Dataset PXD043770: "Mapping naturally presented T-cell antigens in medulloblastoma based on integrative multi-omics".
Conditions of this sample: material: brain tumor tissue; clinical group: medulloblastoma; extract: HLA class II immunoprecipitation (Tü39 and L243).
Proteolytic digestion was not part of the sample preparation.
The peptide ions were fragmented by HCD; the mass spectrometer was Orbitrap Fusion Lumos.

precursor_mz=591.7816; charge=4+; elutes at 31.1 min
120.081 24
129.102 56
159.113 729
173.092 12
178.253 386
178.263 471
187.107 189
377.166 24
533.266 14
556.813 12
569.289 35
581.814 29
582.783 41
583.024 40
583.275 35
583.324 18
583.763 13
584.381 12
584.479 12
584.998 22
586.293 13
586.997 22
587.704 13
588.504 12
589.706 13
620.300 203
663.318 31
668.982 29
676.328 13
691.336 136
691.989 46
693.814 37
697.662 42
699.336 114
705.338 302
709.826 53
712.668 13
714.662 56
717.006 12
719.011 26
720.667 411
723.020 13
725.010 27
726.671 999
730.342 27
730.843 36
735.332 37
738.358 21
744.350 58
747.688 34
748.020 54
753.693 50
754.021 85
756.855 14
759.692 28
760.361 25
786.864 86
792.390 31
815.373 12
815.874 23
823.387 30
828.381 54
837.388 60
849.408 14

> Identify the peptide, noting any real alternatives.
SVSSSSYRRM(+15.99)FGGPGTASRPSSS, probability 0.99

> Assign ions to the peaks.
120.081 = F immonium, 159.113 = a2, 173.092 = internal TA, 187.107 = b2, 377.166 = y4, 533.266 = y5, 620.300 = y6, 663.318 = b19+++, 691.336 = y7, 697.662 = y20+++, 709.826 = b13++, 726.671 = y21+++, 753.693 = b22+++, 754.021 = b22+++ isotope, 759.692 = y22+++, 786.864 = b15++, 792.390 = y8, 828.381 = b16-H2O++, 837.388 = b16++, 849.408 = y9